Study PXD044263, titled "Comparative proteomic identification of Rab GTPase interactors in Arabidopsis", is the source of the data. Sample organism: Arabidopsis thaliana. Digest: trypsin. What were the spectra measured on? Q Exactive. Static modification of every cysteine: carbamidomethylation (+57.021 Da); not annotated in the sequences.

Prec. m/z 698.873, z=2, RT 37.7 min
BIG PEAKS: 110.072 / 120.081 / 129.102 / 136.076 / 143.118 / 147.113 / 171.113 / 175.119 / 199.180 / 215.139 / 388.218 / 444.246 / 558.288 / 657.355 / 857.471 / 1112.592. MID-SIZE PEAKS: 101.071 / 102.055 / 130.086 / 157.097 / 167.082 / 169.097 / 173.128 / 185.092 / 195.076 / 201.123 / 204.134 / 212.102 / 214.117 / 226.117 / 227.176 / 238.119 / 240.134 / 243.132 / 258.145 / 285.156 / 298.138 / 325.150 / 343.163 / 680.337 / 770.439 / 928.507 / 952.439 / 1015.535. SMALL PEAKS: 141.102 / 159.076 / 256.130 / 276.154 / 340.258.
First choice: AVNPSASIVNPAEK
ID confidence: 99%
Chemical formula: C60H101N17O21
Calculated monoisotopic mass: 1395.7358 Da
Intensity explained: 67%
Bond coverage: 11 of 13
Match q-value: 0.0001
Order taken from the database: A1-V2, P11-A12
Interpreted peaks: 102.055 -> E immonium | 129.102 -> y1-H2O | 130.086 -> y1-NH3 | 141.102 -> internal PA-CO | 143.118 -> a2 | 147.113 -> y1 | 157.097 -> internal PS-CO | 159.076 -> internal SA | 167.082 -> internal PS-H2O | 169.097 -> internal PA | 171.113 -> b2 | 173.128 -> internal SI-CO | 185.092 -> internal PS | 201.123 -> internal SI | 212.102 -> internal NP | 214.117 -> internal VN | 238.119 -> internal PSA-H2O | 256.130 -> internal PSA | 258.145 -> y2-H2O | 276.154 -> y2 | 285.156 -> b3 | 298.138 -> internal PAE | 343.163 -> internal PSAS | 444.246 -> y4 | 558.288 -> y5 | 657.355 -> y6 | 770.439 -> y7 | 857.471 -> y8 | 928.507 -> y9 | 1015.535 -> y10 | 1112.592 -> y11